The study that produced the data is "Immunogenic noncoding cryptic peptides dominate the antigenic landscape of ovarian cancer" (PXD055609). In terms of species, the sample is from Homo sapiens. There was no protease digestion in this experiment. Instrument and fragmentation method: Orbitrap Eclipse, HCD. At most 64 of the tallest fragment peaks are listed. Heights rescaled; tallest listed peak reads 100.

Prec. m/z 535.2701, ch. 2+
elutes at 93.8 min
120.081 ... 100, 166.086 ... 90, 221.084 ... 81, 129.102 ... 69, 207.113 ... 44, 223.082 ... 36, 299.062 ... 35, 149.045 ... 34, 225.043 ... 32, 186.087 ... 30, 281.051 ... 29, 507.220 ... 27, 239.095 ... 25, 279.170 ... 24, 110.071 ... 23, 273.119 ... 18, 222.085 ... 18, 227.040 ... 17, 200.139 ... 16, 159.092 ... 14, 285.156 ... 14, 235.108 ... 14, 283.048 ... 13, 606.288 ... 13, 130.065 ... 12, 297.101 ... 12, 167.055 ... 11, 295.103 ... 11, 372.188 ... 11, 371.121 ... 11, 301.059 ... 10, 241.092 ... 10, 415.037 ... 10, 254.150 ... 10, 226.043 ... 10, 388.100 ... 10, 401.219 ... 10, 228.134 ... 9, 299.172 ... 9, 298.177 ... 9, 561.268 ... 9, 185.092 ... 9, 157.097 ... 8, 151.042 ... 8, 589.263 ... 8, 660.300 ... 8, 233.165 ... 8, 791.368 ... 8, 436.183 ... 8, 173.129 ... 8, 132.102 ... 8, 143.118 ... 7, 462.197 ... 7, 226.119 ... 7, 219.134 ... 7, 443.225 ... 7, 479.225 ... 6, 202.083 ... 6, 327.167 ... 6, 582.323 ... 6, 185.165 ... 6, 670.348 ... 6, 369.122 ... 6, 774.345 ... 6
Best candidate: AYSNAVANLF, confident
Molecular formula: C49H72N12O15
Theoretical neutral mass: 1068.5240 Da
Mass error: +1.5 ppm
Share of listed intensity explained: 35%
Backbone bonds with an ion: 6 of 9
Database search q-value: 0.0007
From protein: Long-chain fatty acid transport protein 1 (SLC27A1, Q6PCB7)
Residues: 111-120
Neutral mass: 1068.526 Da
Peaks accounted for: 166.086 is y1, 279.170 is y2, 235.108 is b2, 436.183 is b4, 507.220 is b5, 606.288 is b6, 791.368 is b8, 589.263 is b6-17, 660.300 is b7-17, 774.345 is b8-17, 207.113 is a2, 479.225 is a5, 273.119 is internal-SNA, 285.156 is internal-NAV, 299.172 is internal-ANL, 372.188 is internal-SNAV, 120.081 is imm F